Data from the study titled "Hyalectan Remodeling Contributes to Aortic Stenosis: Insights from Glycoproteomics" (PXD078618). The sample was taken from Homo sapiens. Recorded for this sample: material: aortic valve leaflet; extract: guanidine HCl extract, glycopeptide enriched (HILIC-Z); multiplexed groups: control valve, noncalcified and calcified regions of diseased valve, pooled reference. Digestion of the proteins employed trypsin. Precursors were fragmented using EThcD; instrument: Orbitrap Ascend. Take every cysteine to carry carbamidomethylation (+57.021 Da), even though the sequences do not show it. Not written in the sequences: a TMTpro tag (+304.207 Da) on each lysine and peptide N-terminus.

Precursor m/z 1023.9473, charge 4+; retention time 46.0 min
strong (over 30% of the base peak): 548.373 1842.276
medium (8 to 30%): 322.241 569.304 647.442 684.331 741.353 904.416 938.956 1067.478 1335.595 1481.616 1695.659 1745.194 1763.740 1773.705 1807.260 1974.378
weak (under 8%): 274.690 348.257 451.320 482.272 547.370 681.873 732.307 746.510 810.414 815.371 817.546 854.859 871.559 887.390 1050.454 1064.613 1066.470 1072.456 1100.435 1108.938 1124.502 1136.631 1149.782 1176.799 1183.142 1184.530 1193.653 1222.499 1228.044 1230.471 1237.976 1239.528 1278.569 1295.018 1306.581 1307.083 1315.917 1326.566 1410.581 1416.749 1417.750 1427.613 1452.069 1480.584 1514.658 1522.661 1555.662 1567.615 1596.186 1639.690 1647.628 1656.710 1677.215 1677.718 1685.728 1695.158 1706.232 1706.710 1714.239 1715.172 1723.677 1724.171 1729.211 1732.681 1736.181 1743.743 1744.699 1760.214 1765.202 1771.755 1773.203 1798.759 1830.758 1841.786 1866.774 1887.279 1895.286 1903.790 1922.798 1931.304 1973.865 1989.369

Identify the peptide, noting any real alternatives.
- CSDGYYGDSTAGTSSDCQPCPCPGGSSCAVVPK (prob. 99%)

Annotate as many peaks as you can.
y1 451.320
y2 548.373
y2^2+ 274.690
y3 647.442
y4 746.510
y5 817.546
y7 1064.613
y11^2+ 681.873
y13^2+ 810.414
y15^2+ 938.956
y22^2+ 1306.581
z29^2+ 1677.215
b5 887.390
b6 1050.454
b8 1222.499
b10 1410.581
b11 1481.616
b13 1639.690
c1 482.272
c2 569.304
c3 684.331
c4 741.353
c5 904.416
c6 1067.478
c7 1124.502
c8 1239.528
c9 1326.566
c10 1427.613
c12 1555.662
c13 1656.710
c14 1743.743
z8+H 1136.631
z9+H 1193.653
c6-H 1066.470
y22^2+ 13C 1307.083
z29^2+ 13C 1677.718

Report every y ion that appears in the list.
y1, y2, y3, y4, y5, y7, y11, y13, y15 and y22.

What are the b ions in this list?
b5, b6, b8, b10, b11 and b13.

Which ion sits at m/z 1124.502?
m/z 1124.502: c7, the first 7 residues (CSDGYYG), charge 1+.

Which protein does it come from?
Laminin subunit gamma-1 (LAMC1, P11047), residues 754 to 786.